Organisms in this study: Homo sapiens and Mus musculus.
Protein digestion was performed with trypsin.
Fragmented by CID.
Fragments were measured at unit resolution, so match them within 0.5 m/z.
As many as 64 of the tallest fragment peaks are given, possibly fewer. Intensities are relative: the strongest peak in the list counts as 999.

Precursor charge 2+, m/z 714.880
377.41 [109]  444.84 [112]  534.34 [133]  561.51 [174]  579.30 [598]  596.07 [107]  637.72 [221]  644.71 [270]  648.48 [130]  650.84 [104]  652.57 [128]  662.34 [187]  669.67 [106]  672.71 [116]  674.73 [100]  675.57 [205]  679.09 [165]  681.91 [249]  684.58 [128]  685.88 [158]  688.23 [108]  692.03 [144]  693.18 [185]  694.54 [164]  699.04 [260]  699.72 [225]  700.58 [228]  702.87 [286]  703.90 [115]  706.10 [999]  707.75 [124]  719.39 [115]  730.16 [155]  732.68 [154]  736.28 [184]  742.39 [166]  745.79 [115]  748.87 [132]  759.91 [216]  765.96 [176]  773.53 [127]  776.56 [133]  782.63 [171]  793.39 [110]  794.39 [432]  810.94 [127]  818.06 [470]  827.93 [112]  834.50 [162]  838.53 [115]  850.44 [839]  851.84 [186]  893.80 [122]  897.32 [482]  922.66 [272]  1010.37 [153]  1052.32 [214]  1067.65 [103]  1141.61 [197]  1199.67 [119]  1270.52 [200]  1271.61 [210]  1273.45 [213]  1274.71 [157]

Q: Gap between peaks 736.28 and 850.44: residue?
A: The two peaks differ by 114.16; this matches asparagine (N), residue mass 114.04.

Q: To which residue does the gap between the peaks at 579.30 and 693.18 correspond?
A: The match is asparagine (N): gap 113.88, residue mass 114.04.

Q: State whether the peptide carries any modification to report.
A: Yes, the peptide has a TMT 6/10/11-plex tag on the N-terminus.

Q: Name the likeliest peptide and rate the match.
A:
1. (tmt)-FSDNGFLMIR 99%

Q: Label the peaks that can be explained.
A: 706.10 -> parent-H2O++ | 850.44 -> y(7)+ | 579.30 -> b(3)+ | 897.32 -> b(6)+ | 1052.32 -> y(9)+ | 1141.61 -> b(8)+ | 693.18 -> b(4)+ | 736.28 -> y(6)+ | 1010.37 -> b(7)+

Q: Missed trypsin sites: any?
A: None.

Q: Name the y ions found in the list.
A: y6, y7 and y9.

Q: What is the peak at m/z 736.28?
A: m/z 736.28 is assigned as y(6)+, that is, the last 6 residues (GFLMIR), charge 1+.